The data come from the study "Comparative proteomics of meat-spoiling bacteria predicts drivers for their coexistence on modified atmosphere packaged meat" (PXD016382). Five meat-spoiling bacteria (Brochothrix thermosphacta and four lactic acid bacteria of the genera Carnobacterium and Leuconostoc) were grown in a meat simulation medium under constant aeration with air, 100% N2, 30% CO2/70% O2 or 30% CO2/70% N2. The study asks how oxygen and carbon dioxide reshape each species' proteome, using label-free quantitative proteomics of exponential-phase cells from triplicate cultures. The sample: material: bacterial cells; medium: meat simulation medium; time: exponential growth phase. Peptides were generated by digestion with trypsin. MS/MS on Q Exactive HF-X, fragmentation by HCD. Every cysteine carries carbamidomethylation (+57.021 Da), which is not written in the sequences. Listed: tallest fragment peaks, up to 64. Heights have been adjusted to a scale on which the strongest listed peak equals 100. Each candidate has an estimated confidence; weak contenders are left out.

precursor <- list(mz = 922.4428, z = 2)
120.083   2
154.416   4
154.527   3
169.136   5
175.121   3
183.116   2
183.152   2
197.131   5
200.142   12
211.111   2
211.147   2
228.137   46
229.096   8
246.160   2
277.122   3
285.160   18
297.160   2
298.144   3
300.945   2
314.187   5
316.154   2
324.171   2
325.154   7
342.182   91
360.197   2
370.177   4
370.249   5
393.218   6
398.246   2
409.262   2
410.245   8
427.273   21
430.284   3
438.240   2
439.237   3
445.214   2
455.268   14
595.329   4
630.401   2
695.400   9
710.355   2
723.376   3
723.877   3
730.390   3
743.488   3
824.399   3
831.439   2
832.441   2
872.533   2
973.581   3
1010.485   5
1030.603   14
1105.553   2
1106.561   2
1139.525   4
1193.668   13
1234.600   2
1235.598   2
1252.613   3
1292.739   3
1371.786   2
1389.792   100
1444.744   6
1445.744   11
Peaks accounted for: 175.121 y1, 439.237 y3, 595.329 y5, 710.355 y6, 824.399 y7, 1010.485 y8, 1139.525 y9, 1252.613 y10, 316.154 b3, 1234.600 y10-18, 1235.598 y10-17, 298.144 b3-18, 445.214 b4-18, 120.083 immonium F
Plausible peptides: {"ESVFELEWNN[Deamidated]GVTYR": "fairly confident, 90%"}
Calculated mass: 1842.8424 Da
Intensity explained: 8%
Cleavages seen: 9 of 14
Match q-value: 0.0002
Protein match: Glycine--tRNA ligase alpha subunit (glyQ, A0A1D2K7X4)
Location: 172-186